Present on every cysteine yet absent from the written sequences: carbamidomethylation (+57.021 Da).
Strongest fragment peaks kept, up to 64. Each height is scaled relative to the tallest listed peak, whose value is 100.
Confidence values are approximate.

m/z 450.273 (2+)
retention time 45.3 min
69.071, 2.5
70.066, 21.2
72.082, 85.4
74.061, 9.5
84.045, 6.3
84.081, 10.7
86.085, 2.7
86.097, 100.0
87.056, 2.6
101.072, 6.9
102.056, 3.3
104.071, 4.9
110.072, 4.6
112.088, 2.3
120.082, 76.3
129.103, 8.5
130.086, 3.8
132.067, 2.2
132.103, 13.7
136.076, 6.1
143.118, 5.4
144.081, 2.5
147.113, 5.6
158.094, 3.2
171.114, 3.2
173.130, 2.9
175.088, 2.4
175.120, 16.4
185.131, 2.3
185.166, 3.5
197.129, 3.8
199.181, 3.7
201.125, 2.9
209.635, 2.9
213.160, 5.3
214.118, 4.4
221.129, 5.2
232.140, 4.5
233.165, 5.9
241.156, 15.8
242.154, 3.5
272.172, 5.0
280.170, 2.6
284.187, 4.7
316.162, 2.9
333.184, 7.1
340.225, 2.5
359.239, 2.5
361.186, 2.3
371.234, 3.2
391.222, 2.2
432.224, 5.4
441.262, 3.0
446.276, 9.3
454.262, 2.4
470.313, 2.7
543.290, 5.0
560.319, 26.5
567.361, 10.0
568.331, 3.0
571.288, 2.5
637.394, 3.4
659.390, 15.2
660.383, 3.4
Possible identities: {"(fo)-IVVNLTGR": "90%"}
Mods: formylation on the N-terminus; Formula: C39H70N12O12; Theoretical neutral mass: 898.5236 Da; Explained intensity: 55%; Protein: Small ribosomal subunit protein uS8 (RPS15A, P62244); Protein positions: 61-68; Precursor neutral mass: 898.531 Da; Residues whose order the peaks leave open: I1-V2
Peak labels:
| m/z | ion |
|---|---|
| 86.097 | imm. L/I |
| 72.082 | imm. V |
| 560.319 | y5 |
| 175.120 | y1 |
| 241.156 | b2 |
| 659.390 | y6 |
| 567.361 | b5 |
| 74.061 | imm. T |
| 446.276 | y4 |
| 333.184 | y3 |
| 213.160 | a2 |
| 543.290 | y5-NH3 |
| 232.140 | y2 |
| 214.118 | int VN |
| 158.094 | y1-NH3 |
| 441.262 | precursor-H2O^2 |
| 316.162 | y3-NH3 |
| 87.056 | imm. N |
| 340.225 | b3 |
| 454.262 | b4 |
| 112.088 | imm. R-NH3 |

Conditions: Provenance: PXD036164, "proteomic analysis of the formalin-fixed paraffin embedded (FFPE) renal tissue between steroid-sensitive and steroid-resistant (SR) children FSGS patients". Origin (species): Homo sapiens. The proteins were cleaved with trypsin. Peptides were fragmented with HCD and the spectra were recorded on Q Exactive HF.